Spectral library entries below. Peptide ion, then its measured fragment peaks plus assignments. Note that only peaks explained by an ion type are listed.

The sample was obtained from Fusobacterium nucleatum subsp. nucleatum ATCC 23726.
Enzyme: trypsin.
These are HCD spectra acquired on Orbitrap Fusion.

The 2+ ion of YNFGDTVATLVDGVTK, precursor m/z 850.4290
- 147.113 21 "y1"
- 173.129 12 "internal TV-CO"
- 201.124 13 "internal TV"
- 205.098 10 "internal FG"
- 215.139 10 "internal TL"
- 234.124 17 "internal NF-CO"
- 248.161 33 "y2"
- 250.119 19 "a2"
- 261.088 28 "b2-NH3"
- 262.119 9 "internal NF"
- 274.104 10 "internal GDT"
- 278.114 100 "b2"
- 320.125 17 "internal FGD"
- 404.251 64 "y4"
- 425.183 10 "b3"
- 519.279 42 "y5"
- 618.348 33 "y6"
- 731.433 25 "y7"
- 832.480 36 "y8"
- 903.518 72 "y9"
- 1002.587 23 "y10"
- 1103.634 20 "y11"
- 1218.661 12 "y12"
- 1275.680 27 "y13"
- 1422.749 14 "y14"
Confidence in the match: 0.99

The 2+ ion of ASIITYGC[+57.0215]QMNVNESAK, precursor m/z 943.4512
- 254.151 100 "b3-H2O"
- 272.161 29 "b3"
- 305.183 23 "y3"
- 331.126 20 "internal NES"
- 548.269 53 "y5"
- 647.338 25 "y6"
- 761.382 35 "y7"
- 892.424 36 "y8"
- 1020.481 12 "y9"
- 1180.512 15 "y10"
- 1237.534 56 "y11"
- 1400.597 25 "y12"
- 1501.647 25 "y13"
Confidence in the match: 0.90